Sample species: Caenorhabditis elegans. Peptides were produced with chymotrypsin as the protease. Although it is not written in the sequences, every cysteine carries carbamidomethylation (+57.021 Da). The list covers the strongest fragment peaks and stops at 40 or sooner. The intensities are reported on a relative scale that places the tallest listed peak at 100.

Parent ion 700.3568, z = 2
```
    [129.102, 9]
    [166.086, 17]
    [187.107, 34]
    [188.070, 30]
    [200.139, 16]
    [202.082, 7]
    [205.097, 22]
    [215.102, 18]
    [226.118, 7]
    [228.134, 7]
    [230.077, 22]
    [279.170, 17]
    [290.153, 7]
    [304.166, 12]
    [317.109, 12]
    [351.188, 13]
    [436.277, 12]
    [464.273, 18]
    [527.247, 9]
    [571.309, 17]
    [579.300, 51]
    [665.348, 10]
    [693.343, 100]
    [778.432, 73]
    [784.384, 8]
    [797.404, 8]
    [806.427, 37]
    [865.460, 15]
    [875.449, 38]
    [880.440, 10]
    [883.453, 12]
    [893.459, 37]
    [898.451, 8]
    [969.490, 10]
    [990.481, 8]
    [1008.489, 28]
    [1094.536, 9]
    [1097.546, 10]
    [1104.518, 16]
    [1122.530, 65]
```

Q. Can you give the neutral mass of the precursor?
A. It is 1398.699 Da, since (m/z − 1.00728) × 2 gives that value.

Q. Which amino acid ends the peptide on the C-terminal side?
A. That is phenylalanine (F).

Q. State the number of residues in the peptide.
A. 12 residues in total.

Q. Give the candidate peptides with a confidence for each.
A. RGHLDNISNNLF
Confidence: 99%

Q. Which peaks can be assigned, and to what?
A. y1 (166.086), NI-CO internal (200.139), SN internal (202.082), NI internal (228.134), DN internal (230.077), y2 (279.170), b3 (351.188), a4 (436.277), b4 (464.273), b5 (579.300), a6 (665.348), b6 (693.343), a7 (778.432), b7 (806.427), a8 (865.460), b8-H2O (875.449), b8 (893.459), b9-NH3 (990.481), b10-NH3 (1104.518)

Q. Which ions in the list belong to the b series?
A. b3, b4, b5, b6, b7 and b8.

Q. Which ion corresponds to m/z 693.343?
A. The peak at m/z 693.343 is the ion b6, which here means the first 6 residues (RGHLDN), charge 1+.

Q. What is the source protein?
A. Probable aconitate hydratase, mitochondrial (aco-2, P34455), residues 601 to 612.

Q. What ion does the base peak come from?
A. That's b6 at m/z 693.343, in other words the first 6 residues (RGHLDN), charge 1+.